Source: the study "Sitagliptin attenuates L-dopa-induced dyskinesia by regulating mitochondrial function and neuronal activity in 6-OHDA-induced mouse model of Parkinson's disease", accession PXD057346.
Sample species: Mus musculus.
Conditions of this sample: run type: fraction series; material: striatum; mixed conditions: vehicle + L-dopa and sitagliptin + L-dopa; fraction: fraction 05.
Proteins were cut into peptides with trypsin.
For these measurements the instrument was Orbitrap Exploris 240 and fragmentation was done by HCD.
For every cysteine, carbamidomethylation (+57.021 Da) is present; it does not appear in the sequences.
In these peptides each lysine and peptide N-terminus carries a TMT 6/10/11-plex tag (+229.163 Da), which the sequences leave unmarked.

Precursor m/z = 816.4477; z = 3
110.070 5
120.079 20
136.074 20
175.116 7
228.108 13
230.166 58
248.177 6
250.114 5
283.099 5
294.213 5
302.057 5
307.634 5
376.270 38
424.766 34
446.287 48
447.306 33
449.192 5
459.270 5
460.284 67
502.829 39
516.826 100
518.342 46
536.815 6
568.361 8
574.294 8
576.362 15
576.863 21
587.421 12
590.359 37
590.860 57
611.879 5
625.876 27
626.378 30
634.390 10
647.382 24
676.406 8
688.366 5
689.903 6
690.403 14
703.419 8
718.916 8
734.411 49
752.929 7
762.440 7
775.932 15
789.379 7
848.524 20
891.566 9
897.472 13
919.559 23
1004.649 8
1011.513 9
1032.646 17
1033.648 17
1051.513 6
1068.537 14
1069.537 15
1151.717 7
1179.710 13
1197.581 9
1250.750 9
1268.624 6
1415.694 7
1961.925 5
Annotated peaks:
ion	m/z
immonium F	120.079
immonium Y	136.074
tag ion	230.166
b_1++	294.213
y_1	376.270
b_3++	424.766
y_2	447.306
b_4++	460.284
b_5++	516.826
y_3	518.342
b_1	587.421
b_6++	590.359
b_7++	625.876
b_7++ isotope	626.378
y_4	647.382
b_8++	690.403
b_9++	718.916
y_5	734.411
b_10++	775.932
b_3	848.524
a_4	891.566
y_6	897.472
b_4	919.559
a_5	1004.649
y_7	1011.513
b_5	1032.646
b_5 isotope	1033.648
y_8-NH3	1051.513
y_8	1068.537
y_8 isotope	1069.537
a_6	1151.717
b_6	1179.710
y_9	1197.581
b_7	1250.750
y_10	1268.624
y_11	1415.694
Assignment: KFNALFAQ[Deamidated]GNYSEAAK [0.98]
Formula: C104[13C]12H178N23[15N]3O31 | Calculated monoisotopic mass: 2446.3465 Da | Mass error: -10.3 ppm | Bonds covered: 14 of 15 | Neutral mass: 2446.321 Da